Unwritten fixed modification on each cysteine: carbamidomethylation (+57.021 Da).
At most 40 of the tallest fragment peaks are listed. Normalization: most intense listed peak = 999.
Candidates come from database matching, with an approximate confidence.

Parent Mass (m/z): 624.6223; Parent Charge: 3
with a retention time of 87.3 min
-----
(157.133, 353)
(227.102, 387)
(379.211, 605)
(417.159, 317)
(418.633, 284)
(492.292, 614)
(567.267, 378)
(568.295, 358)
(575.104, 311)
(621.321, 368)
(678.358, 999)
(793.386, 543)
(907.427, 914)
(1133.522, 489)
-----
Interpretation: ALYDFEPENDGELGFR, highly likely
Monoisotopic mass: 1870.8374 Da | Error: +4.1 ppm | Share of listed intensity explained: 76% | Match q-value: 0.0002 | Protein: Endophilin-A2 (Sh3gl1, O35964) | Position in protein: 313-328 | Measured neutral mass: 1870.845 Da | Order taken from the database: A1-E6, P7-E8, G11-E12, G14-R16
Interpreted peaks:
157.133,a(2)
227.102,internal EP
379.211,y(3)
492.292,y(4)
567.267,y(10)²⁺
678.358,y(6)
793.386,y(7)
907.427,y(8)
1133.522,y(10)

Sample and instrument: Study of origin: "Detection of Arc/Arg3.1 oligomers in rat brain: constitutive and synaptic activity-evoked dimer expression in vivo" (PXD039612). Sampled organism(s): Rattus norvegicus. The digesting enzyme was trypsin. Fragmentation: HCD; instrument: Orbitrap Exploris 480.